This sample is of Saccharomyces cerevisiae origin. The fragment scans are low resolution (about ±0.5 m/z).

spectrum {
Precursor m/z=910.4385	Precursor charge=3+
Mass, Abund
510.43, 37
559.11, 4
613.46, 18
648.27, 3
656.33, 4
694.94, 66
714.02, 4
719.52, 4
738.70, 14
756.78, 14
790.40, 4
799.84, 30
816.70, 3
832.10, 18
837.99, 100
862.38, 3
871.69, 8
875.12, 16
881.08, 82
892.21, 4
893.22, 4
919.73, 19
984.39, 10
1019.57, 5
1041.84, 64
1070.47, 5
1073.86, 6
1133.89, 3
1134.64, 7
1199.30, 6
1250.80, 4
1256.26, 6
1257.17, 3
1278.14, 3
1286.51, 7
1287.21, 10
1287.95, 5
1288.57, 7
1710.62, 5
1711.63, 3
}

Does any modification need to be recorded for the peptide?
Yes, specifically a TMT 6/10/11-plex tag on the N-terminus, a TMT 6/10/11-plex tag on K2, a TMT 6/10/11-plex tag on K6 and carbamidomethylation on C8.

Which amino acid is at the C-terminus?
Alanine, A.

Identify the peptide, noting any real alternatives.
(tmt)-MK(tmt)WDVK(tmt)SC(cam)DEDGQEDEA
Conf.: 99%

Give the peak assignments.
510.43 is b4^2; 613.46 is b9^3; 648.27 is y6; 694.94 is b11^3; 738.70 is b6^2; 756.78 is b13^3; 790.40 is y16^3; 799.84 is b14^3; 832.10 is b15-H2O^3 or b15-NH3^3; 837.99 is b15^3; 862.38 is b8^2; 881.08 is b16^3; 892.21 is y8; 919.73 is b9^2; 984.39 is b10^2; 1019.57 is b4; 1041.84 is b11^2; 1256.26 is b15^2; 1710.62 is y13; 1711.63 is y13 isotope

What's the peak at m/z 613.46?
m/z 613.46 is b9^3: the first 9 residues (MKWDVKSCD), charge 3+.

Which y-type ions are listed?
y6, y8, y13 and y16.

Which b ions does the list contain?
b4, b6, b8, b9, b10, b11, b13, b14, b15 and b16.